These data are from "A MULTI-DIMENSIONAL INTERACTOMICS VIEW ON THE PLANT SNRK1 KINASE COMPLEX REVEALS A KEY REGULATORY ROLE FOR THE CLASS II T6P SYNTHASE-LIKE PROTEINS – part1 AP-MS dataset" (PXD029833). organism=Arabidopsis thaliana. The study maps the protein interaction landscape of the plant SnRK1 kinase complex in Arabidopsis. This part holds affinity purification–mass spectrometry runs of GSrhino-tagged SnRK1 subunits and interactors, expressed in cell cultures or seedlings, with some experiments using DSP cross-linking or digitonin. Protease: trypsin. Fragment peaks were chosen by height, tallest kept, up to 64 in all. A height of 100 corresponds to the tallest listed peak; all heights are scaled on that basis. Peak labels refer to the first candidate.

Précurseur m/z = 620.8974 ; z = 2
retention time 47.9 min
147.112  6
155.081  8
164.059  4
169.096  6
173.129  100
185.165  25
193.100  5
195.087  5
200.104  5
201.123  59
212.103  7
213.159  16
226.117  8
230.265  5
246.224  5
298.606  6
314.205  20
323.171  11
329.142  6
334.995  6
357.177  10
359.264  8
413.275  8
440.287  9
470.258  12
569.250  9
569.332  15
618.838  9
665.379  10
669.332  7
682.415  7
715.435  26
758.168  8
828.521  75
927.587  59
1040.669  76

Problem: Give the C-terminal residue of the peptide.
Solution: Lysine, i.e. K.

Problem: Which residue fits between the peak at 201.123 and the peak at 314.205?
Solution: That is a gap of 113.082, so it matches leucine or isoleucine (L/I) (residue mass 113.084).

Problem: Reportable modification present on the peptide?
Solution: No, none to report.

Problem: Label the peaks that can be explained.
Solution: 147.112 y1 +K, 359.264 y3 +LV, 715.435 y6 +NLE, 828.521 y7 +L, 927.587 y8 +V, 1040.669 y9 +I, 201.123 b2 +TV, 314.205 b3 +I, 413.275 b4 +V, 173.129 a2, 185.165 internal-VI-CO, 213.159 internal-VI, 357.177 internal-NLE, 440.287 internal-IVLN, 470.258 internal-LNLE

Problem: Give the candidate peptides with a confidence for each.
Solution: TVIVLNLELVK
Estimated probability: 0.99

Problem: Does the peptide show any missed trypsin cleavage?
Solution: Zero.

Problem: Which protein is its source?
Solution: Peroxisomal and mitochondrial division factor 1 (PMD1, Q9LXR8), residues 203 to 213; the same sequence is also encoded elsewhere (other genes: 1).